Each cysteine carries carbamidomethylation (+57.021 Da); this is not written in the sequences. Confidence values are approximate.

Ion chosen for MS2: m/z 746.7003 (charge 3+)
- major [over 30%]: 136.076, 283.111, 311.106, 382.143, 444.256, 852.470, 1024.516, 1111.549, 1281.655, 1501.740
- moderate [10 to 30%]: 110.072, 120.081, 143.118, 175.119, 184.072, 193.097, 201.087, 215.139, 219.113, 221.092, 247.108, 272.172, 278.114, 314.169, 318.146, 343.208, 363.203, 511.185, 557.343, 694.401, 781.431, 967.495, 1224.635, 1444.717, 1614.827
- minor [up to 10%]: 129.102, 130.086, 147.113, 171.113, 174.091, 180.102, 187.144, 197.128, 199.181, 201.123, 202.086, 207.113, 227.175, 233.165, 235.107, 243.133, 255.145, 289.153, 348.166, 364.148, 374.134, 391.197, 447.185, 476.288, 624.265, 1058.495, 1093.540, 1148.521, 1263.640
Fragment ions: 175.119 (y1) | 272.172 (y2) | 343.208 (y3) | 444.256 (y4) | 557.343 (y5) | 694.401 (y6) | 781.431 (y7) | 852.470 (y8) | 967.495 (y9) | 1024.516 (y10) | 1111.549 (y11) | 1224.635 (y12) | 1281.655 (y13) | 1444.717 (y14) | 1501.740 (y15) | 1614.827 (y16) | 311.106 (b2) | 382.143 (b3) | 511.185 (b4) | 624.265 (b5) | 255.145 (y2-17) | 1093.540 (y11-18) | 1263.640 (y13-18) | 247.108 (b2-64) | 318.146 (b3-64) | 447.185 (b4-64) | 283.111 (a2) | 143.118 (internal LG-28) | 171.113 (internal LG) | 187.144 (internal IT-28) | 193.097 (internal GY-28) | 197.128 (internal IT-18) | 199.181 (internal IL-28) | 201.087 (internal AE) | 201.123 (internal LS) | 207.113 (internal YA-28) | 215.139 (internal IT) | 221.092 (internal GY) | 227.175 (internal IL) | 235.107 (internal YA) | 243.133 (internal EI) | 278.114 (internal GYG) | 314.169 (internal AEI) | 364.148 (internal YAE) | 391.197 (internal LGYG) | 110.072 (imm(H)) | 136.076 (imm(Y))
Interpretation: M[Oxidation]YAEILGYGLSGDASHITAPR [99%]
Elemental formula: C98H152N26O32S
Monoisotopic mass: 2237.0787 Da
Precursor mass error: +0.2 ppm
Bonds covered: 19 of 20
Neutral mass: 2237.079 Da

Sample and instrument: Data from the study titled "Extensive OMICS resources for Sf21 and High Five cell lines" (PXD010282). Organisms in this study: Spodoptera frugiperda and Trichoplusia ni. Conditions of this sample: strain: Sf21; material: cells; extract: tryptic peptides, high pH reversed-phase prefractionated; method: MaxQuant Andromeda peak list, HCD FTMS. The protein sample was treated with trypsin for digestion. Fragments with a clear isotope pattern were recalculated as singly charged ions.